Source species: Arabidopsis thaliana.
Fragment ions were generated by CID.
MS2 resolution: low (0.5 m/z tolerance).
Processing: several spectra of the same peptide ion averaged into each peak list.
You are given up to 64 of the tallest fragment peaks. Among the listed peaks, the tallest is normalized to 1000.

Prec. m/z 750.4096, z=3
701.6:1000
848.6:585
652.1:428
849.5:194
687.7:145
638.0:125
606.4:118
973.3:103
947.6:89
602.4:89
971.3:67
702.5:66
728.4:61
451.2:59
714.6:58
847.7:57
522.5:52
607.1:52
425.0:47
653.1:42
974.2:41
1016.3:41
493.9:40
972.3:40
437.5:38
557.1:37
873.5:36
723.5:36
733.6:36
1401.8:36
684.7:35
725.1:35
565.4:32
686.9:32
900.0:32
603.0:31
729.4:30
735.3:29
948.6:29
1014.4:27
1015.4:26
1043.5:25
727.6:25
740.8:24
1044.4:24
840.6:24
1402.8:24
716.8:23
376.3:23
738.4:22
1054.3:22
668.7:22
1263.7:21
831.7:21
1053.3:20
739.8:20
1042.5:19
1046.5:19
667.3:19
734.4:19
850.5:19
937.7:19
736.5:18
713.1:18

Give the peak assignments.
b(10)^2	701.6
y(4)	848.6
b(9)^2	652.1
y(4) 13C	849.5
y(5)	947.6
b(8)^2	602.4
y(1)	451.2
b(7)^2	522.5
y(4)^2	425.0
b(6)^2	493.9
b(5)^2	437.5
b(5)	873.5
b(10)	1401.8
y(2)	565.4
b(13)^2	900.0
y(5) 13C	948.6
b(10) 13C	1402.8
y(8)	1263.7

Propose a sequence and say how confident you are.
[+304.2054]-AVC[+57.0215]THLGC[+57.0215]VVPWNK[+304.2054]
Reliability: very high
Not ruled out: none

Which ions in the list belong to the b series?
b5, b6, b7, b8, b9, b10 and b13.